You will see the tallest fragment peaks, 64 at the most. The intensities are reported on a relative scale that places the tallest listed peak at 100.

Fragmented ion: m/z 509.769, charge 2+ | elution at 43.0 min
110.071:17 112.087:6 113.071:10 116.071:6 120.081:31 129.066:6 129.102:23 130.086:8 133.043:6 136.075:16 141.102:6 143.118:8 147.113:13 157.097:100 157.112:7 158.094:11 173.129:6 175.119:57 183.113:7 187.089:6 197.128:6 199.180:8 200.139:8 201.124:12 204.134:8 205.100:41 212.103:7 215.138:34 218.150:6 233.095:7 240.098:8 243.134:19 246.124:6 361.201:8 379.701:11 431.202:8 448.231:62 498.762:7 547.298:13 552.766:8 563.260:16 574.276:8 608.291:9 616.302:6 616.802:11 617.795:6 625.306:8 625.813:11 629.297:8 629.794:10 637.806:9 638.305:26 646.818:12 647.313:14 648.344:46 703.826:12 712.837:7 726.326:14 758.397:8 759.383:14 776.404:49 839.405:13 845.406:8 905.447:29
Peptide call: IEQTVSWR (99%)
Mods: none
Formula: C45H71N13O14
Observed mass: 1017.523 Da
Residues the ladder does not order: none
Peak annotations: 448.231 (y3), 175.119 (y1), 776.404 (y6), 648.344 (y5), 215.138 (a2), 905.447 (y7), 243.134 (b2), 759.383 (y6-NH3), 547.298 (y4), 379.701 (y6-H2O²⁺), 158.094 (y1-NH3), 361.201 (y2), 431.202 (y3-NH3), 758.397 (y6-H2O), 112.087 (R-NH3 immonium)

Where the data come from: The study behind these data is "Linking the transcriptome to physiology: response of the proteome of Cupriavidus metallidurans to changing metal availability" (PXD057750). Origin (species): Cupriavidus metallidurans CH34. Cupriavidus metallidurans CH34 and its plasmid-free derivative AE104 were challenged with a toxic metal mix or starved of metals with EDTA and compared with untreated controls. Label-free bottom-up proteomics measured the proteome changes after 3 hours (1.5 cell duplications), in soluble and membrane fractions. Conditions of this sample: medium: Tris-buffered mineral salt medium with sodium gluconate. Proteins were proteolysed with trypsin. Tandem mass spectra were obtained on Orbitrap Exploris 480 by means of HCD fragmentation.